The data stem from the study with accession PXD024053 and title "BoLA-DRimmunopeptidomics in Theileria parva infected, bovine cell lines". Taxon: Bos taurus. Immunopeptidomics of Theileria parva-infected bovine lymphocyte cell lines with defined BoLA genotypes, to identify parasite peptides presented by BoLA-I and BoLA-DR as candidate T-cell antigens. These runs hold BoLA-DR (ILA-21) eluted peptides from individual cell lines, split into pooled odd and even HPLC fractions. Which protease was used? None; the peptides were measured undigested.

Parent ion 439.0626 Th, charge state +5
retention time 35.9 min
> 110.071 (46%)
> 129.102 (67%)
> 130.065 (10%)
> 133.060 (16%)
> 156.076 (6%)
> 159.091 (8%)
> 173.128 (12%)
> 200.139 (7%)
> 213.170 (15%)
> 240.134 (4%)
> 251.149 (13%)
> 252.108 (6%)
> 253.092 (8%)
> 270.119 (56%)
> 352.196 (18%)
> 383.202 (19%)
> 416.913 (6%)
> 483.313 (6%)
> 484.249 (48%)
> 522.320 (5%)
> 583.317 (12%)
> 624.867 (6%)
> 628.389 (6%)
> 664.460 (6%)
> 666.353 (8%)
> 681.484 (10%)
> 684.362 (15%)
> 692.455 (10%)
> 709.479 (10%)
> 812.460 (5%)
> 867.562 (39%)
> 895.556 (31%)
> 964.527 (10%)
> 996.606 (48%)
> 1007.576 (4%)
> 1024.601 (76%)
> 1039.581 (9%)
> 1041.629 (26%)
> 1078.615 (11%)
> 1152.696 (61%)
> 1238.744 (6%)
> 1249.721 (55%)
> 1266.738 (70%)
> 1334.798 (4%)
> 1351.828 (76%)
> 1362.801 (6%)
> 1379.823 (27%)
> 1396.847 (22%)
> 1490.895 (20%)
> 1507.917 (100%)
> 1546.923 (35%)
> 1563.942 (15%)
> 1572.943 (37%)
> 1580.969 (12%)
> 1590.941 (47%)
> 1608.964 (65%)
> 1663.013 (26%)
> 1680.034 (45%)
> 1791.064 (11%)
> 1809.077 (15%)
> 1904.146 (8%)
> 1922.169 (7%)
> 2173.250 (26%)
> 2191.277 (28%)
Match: VARRLIWEKNLKTVTLHN [99%]
Modified residues: none
Precursor mass error: +0.8 ppm
Organism: Bos taurus
Precursor neutral mass: 2190.277 Da
Order not fixed by the main ion series: V1-R4
Assigned peaks: {"110.071": "immonium H", "133.060": "y1", "159.091": "immonium W", "251.149": "internal LH", "252.108": "y2-H2O", "253.092": "y2-NH3", "270.119": "y2", "352.196": "internal TLH", "383.202": "y3", "483.313": "b4", "484.249": "y4", "583.317": "y5", "624.867": "b10-H2O(2+)", "666.353": "y6-H2O", "681.484": "a6", "684.362": "y6", "692.455": "b6-NH3", "709.479": "b6", "812.460": "y7", "867.562": "a7", "895.556": "b7", "996.606": "a8", "1007.576": "b8-NH3", "1024.601": "b8", "1039.581": "y9", "1152.696": "b9", "1238.744": "a10", "1249.721": "b10-NH3", "1266.738": "b10", "1351.828": "a11", "1362.801": "b11-NH3", "1379.823": "b11", "1490.895": "b12-NH3", "1507.917": "b12", "1580.969": "a13", "1590.941": "b13-H2O", "1608.964": "b13", "1791.064": "b15-H2O", "1809.077": "b15", "1904.146": "b16-H2O", "1922.169": "b16", "2191.277": "precursor"}